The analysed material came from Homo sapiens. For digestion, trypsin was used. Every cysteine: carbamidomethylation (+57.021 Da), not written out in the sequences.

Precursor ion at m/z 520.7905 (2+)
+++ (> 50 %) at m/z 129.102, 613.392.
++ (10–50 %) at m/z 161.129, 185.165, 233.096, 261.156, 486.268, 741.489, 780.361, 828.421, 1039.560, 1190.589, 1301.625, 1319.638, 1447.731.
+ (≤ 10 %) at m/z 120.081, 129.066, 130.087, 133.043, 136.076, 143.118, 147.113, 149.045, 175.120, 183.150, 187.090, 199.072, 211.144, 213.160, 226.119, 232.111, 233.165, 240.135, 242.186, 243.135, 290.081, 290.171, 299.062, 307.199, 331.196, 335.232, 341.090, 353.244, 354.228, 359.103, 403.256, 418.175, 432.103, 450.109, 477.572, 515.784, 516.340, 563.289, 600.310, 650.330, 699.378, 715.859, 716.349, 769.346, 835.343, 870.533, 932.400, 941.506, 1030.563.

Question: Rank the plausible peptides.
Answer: VLEVNPQNK
Probability correct: 99%
Lower-ranked matches: nothing close

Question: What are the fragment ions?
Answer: 147.113 -> y(1), 261.156 -> y(2), 486.268 -> y(4), 600.310 -> y(5), 699.378 -> y(6), 828.421 -> y(7), 941.506 -> y(8), 213.160 -> b(2), 129.102 -> y(1)-H2O, 130.087 -> y(1)-NH3, 185.165 -> a(2)

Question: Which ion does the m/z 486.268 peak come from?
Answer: m/z 486.268, ion y(4), the last 4 residues (PQNK), charge 1+.

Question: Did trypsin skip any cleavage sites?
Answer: There are none.

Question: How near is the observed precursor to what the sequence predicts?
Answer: Error in ppm: +0.2 (calculated m/z 520.7904).

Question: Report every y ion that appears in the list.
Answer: y1, y2, y4, y5, y6, y7 and y8.